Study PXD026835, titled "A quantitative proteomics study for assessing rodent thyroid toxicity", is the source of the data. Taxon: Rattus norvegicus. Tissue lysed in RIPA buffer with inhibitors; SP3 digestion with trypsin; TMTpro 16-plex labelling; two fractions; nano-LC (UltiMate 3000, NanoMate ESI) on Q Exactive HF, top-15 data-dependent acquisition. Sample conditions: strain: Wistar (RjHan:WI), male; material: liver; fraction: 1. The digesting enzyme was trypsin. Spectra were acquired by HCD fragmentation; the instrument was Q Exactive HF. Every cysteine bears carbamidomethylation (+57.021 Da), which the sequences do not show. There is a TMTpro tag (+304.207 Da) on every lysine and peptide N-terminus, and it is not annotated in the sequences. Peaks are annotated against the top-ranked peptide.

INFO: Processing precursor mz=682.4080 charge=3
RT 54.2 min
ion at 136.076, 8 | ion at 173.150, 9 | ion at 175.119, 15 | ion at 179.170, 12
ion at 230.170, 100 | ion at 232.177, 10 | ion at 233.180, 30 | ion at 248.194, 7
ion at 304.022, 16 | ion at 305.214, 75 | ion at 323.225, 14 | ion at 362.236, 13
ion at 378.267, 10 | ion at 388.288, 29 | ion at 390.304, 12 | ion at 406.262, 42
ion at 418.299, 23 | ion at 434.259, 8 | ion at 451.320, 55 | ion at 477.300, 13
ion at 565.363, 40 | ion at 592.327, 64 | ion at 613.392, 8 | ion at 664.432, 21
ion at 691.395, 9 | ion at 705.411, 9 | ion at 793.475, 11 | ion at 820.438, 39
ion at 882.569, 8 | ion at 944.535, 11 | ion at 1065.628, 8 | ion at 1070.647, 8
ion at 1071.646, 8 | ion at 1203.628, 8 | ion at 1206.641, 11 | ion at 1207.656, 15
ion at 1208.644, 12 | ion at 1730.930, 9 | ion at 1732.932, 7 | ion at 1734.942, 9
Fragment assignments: cleaved tag (305.21), b3+ (592.33), y1+ (451.32), b1+ (406.26), y2+ (565.36), b5+ (820.44), y3+ (664.43), b2+ (477.30), y4+ (793.48), a1+ (378.27), b4+ (705.41), b7++ (691.40), y5++ (613.39)
Hits:
1) TADLDKEVNK [0.99]
PTMs: only the fixed ones; Chemical formula: C71[13C]21H156N16[15N]6O28; Calculated monoisotopic mass: 2044.1986 Da; Share of listed intensity explained: 49%; Backbone bonds with an ion: 9 of 9; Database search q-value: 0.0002; From protein: C-1-tetrahydrofolate synthase, cytoplasmic (Mthfd1, P27653); Organism: Rattus norvegicus; Neutral mass: 2044.202 Da; Residues the ladder does not order: none